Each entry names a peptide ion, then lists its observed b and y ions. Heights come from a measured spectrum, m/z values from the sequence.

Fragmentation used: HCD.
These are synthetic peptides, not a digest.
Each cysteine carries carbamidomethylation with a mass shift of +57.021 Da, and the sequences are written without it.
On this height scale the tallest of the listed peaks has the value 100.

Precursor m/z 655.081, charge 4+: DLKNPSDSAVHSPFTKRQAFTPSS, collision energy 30
106.050 23 y_1
193.082 8 y_2
229.118 9 b_2
290.135 100 y_3
328.174 1 b_6^2+
357.213 15 b_3
385.688 1 b_7^2+
391.182 11 y_4
429.204 3 b_8^2+
464.722 1 b_9^2+
471.256 41 b_4
514.256 1 b_10^2+
530.939 2 y_14^3+
568.309 2 b_5
582.786 16 b_11^2+
616.651 2 y_17^3+
626.302 15 b_12^2+
635.333 2 y_11^2+
655.341 32 b_6
683.859 4 y_12^2+
694.024 3 b_19^3+
716.355 8 y_20^3+
727.375 6 y_13^2+
743.047 10 b_20^3+
748.362 4 b_14^2+
754.370 6 y_21^3+
770.368 7 b_7
776.729 57 b_21^3+
795.905 11 y_14^2+
797.068 3 y_22^3+
838.091 7 b_23^3+
845.439 3 y_15^2+
857.400 2 b_8
862.934 1 b_16^2+
880.958 4 y_16^2+
924.474 2 y_17^2+
928.437 6 b_9
1025.503 2 y_19^2+
1027.505 5 b_10
1164.590 5 b_21^2+
1366.711 2 y_12

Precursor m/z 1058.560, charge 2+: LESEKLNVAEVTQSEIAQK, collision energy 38
147.113 44 y_1
243.134 100 b_2
275.171 38 y_2
330.166 72 b_3
346.208 90 y_3
459.209 24 b_4
459.293 68 y_4
557.293 11 b_10^2+
587.304 31 b_5
588.335 33 y_5
675.367 46 y_6
700.388 84 b_6
814.430 38 b_7
904.473 53 y_8
913.499 13 b_8
1003.542 14 y_9
1113.579 15 b_10
1132.584 16 y_10
1203.622 55 y_11
1212.647 13 b_11
1302.690 14 y_12
1416.733 38 y_13

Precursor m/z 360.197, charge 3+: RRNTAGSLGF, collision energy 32
157.108 1 b_2^2+
166.086 100 y_1
214.130 4 b_3^2+
223.108 27 y_2
264.654 4 b_4^2+
300.172 3 b_5^2+
313.210 1 b_2
328.683 15 b_6^2+
336.192 2 y_3
372.199 93 b_7^2+
427.252 2 b_3
428.741 21 b_8^2+
457.252 34 b_9^2+
656.359 6 b_6
743.391 6 b_7